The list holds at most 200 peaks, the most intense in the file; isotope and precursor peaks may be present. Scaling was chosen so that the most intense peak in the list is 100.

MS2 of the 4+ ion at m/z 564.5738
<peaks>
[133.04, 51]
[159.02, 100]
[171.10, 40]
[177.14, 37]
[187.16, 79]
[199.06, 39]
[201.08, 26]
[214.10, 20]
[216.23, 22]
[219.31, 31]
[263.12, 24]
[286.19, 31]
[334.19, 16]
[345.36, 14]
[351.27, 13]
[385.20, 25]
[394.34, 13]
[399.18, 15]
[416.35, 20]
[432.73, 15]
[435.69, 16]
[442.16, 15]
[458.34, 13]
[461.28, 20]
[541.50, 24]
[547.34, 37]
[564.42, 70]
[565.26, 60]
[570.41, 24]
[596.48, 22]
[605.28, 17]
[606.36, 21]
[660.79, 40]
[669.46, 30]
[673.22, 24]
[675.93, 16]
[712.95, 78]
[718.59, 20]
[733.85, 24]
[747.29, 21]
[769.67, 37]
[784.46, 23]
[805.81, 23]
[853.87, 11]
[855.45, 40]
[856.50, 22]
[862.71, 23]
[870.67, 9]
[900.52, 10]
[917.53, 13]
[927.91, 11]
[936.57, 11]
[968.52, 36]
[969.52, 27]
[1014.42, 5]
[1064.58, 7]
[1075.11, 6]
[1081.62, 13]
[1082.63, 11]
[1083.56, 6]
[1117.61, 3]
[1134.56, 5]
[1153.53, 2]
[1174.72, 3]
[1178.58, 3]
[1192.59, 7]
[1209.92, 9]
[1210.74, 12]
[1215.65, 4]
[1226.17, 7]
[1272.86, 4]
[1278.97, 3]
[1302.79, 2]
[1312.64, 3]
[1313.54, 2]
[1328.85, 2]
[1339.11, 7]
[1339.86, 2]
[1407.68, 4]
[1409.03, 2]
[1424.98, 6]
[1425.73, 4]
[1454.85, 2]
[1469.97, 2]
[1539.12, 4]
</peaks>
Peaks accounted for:
mz,ion
159.02,a_2
187.16,b_2
286.19,b_3
385.20,y_3 or b_4
416.35,b_8++
442.16,y_4
541.50,y_10++
570.41,y_5
596.48,y_11-H2O++
605.28,y_11++
669.46,y_12++
712.95,y_13++
769.67,y_14++
784.46,y_7
855.45,y_8
856.50,y_8 13C
862.71,y_16++
900.52,b_9-H2O
968.52,y_9
969.52,y_9 13C
1064.58,y_10-NH3
1081.62,y_10
1174.72,b_11
1424.98,y_13
Rank 1: SVVVFDALSQQILATLKGHTK
P(correct): 99%
Chemical formula: C102H171N27O30 | Theoretical neutral mass: 2254.2685 Da | Error: -1.1 ppm | Backbone bonds with an ion: 13 of 20 | Precursor neutral mass: 2254.266 Da

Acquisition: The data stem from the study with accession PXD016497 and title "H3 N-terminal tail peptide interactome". Source organism: Xenopus laevis. Conditions of this sample: material: egg extract; extract: biotinylated H3.3 N-terminal tail peptide pull-down, streptavidin beads. The protease here was trypsin. The instrument in this experiment was Orbitrap Fusion; ions were fragmented by HCD. Expect fragment mass errors of up to 0.5 m/z.